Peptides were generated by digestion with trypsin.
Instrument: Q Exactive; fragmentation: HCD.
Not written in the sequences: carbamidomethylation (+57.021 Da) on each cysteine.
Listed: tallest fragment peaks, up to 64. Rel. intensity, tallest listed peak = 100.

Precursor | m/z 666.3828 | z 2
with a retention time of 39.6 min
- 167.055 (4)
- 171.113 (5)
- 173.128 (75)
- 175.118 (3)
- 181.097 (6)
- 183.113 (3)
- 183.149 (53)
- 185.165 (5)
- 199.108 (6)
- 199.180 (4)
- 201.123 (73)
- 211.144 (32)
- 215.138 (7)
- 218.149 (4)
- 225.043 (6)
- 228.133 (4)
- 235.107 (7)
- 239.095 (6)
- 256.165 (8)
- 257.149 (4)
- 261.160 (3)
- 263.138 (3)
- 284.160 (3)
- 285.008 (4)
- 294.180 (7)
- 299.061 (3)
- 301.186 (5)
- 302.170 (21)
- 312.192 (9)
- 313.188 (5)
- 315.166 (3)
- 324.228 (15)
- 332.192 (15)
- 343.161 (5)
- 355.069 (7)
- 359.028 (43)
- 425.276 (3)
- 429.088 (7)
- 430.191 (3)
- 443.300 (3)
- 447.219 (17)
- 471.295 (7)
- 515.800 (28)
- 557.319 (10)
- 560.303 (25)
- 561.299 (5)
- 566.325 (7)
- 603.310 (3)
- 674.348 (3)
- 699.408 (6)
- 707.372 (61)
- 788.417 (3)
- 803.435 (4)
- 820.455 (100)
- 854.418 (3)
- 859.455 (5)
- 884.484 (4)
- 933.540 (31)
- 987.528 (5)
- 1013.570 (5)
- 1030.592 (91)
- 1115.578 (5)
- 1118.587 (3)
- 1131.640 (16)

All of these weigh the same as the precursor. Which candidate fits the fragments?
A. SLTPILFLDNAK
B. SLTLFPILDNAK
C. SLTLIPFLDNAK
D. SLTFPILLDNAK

Answer: A

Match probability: 99%
Assignments: int(TP-CO) (171.113); a2 (173.128); int(TP-H2O) (181.097); b2-H2O (183.113); int(PI-CO) (183.149); int(TP) (199.108); b2 (201.123); int(PI) (211.144); int(LT) (215.138); y2 (218.149); int(LF) (261.160); b3-H2O (284.160); int(LTP-H2O) (294.180); b3 (302.170); int(LTP) (312.192); y3-NH3 (315.166); int(PIL) (324.228); y3 (332.192); int(LDN) (343.161); int(LTPI) (425.276); y4-NH3 (430.191); y4 (447.219); int(PILF) (471.295); y9^2+ (515.800); y10-H2O^2+ (557.319); y5 (560.303); y10^2+ (566.325); int(PILFLD) (699.408); y6 (707.372); y7-NH3 (803.435); y7 (820.455); y8 (933.540); y9-NH3 (1013.570); y9 (1030.592); y10 (1131.640)